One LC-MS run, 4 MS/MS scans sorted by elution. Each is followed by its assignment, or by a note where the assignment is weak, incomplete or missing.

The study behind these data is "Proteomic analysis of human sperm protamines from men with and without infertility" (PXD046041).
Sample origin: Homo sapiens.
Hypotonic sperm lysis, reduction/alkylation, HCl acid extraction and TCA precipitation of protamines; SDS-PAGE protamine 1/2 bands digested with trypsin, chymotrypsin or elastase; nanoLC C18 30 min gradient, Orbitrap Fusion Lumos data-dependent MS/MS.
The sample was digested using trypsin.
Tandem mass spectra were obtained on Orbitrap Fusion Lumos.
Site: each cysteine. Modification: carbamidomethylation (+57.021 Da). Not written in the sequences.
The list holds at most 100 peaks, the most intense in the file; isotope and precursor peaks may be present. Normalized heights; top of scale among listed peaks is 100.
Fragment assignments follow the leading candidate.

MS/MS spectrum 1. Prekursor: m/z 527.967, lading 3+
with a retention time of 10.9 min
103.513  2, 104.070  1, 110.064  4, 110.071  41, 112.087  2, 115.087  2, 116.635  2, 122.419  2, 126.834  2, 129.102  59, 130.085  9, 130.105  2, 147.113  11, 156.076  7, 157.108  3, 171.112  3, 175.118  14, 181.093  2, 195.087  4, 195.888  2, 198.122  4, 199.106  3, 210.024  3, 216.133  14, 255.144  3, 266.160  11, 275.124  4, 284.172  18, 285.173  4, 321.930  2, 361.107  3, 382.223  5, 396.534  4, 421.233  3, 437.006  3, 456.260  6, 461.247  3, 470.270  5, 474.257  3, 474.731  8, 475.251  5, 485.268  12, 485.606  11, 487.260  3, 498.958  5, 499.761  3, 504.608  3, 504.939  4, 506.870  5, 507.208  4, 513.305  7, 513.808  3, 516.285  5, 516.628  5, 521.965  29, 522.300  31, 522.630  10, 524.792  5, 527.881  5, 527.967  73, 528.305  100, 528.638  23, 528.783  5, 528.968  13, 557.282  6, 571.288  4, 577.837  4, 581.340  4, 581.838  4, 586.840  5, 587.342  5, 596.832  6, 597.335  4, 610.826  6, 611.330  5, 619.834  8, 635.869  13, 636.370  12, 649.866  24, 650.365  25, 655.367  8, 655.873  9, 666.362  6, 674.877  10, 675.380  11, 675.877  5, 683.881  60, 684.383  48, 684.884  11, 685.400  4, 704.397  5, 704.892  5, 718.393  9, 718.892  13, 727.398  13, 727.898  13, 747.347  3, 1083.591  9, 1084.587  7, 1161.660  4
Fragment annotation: 110.071 (immonium H); 112.087 (immonium R-NH3); 129.102 (y1-H2O); 130.085 (y1-NH3); 130.105 (y1-H2O M+1); 147.113 (y1); 195.087 (int GH); 198.122 (b2-H2O); 199.106 (b2-NH3); 216.133 (b2); 255.144 (b3-H2O); 266.160 (y2-H2O); 275.124 (int HH); 284.172 (y2); 285.173 (y2 M+1); 421.233 (y3); 456.260 (y11³⁺); 475.251 (b8²⁺); 498.958 (y12³⁺); 513.305 (y8²⁺); 513.808 (y8²⁺ M+1); 516.285 (b9-NH3²⁺); 521.965 (parent-H2O³⁺); 522.300 (parent-NH3³⁺); 522.630 (parent-NH3³⁺ M+1); 524.792 (b9²⁺); 527.967 (parent³⁺); 528.305 (parent³⁺ M+1); 528.638 (parent³⁺ M+2); 528.968 (parent³⁺ M+3); 557.282 (b5); 581.340 (b10²⁺); 581.838 (b10²⁺ M+1); 586.840 (y9²⁺); 587.342 (y9²⁺ M+1); 649.866 (b11²⁺); 650.365 (b11²⁺ M+1); 655.367 (y10²⁺); 655.873 (y10²⁺ M+1); 675.380 (y11-NH3²⁺); 675.877 (y11-NH3²⁺ M+1); 683.881 (y11²⁺); 684.383 (y11²⁺ M+1); 684.884 (y11²⁺ M+2); 718.393 (b12²⁺); 718.892 (b12²⁺ M+1); 1161.660 (b10)
Candidate peptides:
1) SKGHFHRVVIHHK (prob. 0.99)
Neutral mass: 1580.879 Da

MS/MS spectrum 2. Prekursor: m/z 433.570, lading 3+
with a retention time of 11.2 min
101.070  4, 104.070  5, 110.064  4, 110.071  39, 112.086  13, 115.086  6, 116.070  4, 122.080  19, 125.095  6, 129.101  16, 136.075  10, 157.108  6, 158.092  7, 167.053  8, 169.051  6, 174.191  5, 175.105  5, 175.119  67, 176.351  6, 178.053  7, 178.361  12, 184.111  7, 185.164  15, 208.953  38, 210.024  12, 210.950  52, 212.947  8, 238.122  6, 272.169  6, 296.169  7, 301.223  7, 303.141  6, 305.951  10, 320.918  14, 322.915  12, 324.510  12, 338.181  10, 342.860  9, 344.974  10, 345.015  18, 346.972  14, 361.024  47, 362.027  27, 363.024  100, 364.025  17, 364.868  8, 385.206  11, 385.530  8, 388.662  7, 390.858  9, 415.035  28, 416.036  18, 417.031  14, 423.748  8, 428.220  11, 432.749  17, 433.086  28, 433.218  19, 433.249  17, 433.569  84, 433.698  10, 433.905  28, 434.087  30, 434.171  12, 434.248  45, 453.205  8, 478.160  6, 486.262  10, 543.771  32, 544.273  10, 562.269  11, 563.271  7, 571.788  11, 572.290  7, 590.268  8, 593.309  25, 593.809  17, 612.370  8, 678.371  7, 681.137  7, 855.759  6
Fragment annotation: 110.071 (immonium H); 112.086 (immonium R-NH3); 136.075 (immonium Y); 157.108 (y1-H2O); 158.092 (y1-NH3); 175.119 (y1); 185.164 (a2); 324.510 (y7³⁺); 423.748 (b7²⁺); 433.569 (parent³⁺); 433.905 (parent³⁺ M+1); 453.205 (y3); 486.262 (y7²⁺); 543.771 (y8²⁺); 544.273 (y8²⁺ M+1); 590.268 (y4); 593.309 (y9²⁺); 593.809 (y9²⁺ M+1)
Candidate peptides:
1) LVDRKPHYDR (prob. 0.99)
Neutral mass: 1297.688 Da

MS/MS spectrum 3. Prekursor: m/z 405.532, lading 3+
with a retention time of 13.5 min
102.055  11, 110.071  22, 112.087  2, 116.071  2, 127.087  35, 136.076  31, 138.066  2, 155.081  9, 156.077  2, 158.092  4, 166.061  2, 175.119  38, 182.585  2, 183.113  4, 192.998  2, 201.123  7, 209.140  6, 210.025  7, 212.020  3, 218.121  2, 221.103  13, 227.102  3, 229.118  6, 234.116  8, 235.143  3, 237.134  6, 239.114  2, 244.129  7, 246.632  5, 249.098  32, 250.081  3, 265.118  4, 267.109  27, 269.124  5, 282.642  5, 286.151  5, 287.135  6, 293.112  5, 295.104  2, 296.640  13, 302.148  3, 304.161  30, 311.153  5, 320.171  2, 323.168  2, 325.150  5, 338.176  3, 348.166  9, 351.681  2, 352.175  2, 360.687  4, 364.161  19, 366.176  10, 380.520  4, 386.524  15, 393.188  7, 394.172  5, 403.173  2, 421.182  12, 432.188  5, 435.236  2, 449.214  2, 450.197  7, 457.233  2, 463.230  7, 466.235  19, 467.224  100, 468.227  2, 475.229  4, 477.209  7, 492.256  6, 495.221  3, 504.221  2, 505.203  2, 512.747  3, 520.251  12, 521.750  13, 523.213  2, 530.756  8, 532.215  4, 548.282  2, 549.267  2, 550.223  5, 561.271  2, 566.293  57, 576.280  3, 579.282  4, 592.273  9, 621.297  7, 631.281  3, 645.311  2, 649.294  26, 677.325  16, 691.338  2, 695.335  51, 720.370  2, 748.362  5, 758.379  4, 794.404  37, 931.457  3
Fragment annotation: 102.055 (immonium E); 112.087 (immonium R-NH3); 127.087 (a2); 155.081 (b2); 158.092 (y1-NH3); 175.119 (y1); 302.148 (y5²⁺); 351.681 (y6²⁺); 386.524 (y11³⁺); 457.233 (y9-H2O²⁺); 466.235 (y9²⁺); 495.221 (b6-H2O); 521.750 (y10-H2O²⁺); 530.756 (y10²⁺); 579.282 (y11²⁺); 931.457 (y9)
Candidate peptides:
1) GPEATGVMPEAR (prob. 0.50)
2) GPEATGVMPAER (prob. 0.05)
3) something else (prob. 0.45)
The peaks leave doubt about the order of one residue pair.
Neutral mass: 1213.574 Da

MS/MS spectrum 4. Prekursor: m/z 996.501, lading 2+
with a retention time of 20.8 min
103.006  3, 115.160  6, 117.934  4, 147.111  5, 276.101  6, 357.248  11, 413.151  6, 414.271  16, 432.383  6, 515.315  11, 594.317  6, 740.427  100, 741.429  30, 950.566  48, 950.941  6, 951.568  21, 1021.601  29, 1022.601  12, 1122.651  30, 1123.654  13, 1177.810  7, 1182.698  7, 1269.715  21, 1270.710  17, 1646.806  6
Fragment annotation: 147.111 (y1); 276.101 (int M(ox)Q); 357.248 (y3); 414.271 (y4); 515.315 (y5); 740.427 (y8); 741.429 (y8 M+1); 950.566 (y10); 951.568 (y10 M+1); 1021.601 (y11); 1022.601 (y11 M+1); 1122.651 (y12); 1123.654 (y12 M+1); 1269.715 (y13); 1270.710 (y13 M+1)
Candidate peptides:
1) TAGAM(ox)M(ox)QFTAPIPGATGPIK (prob. 0.90)
Neutral mass: 1990.987 Da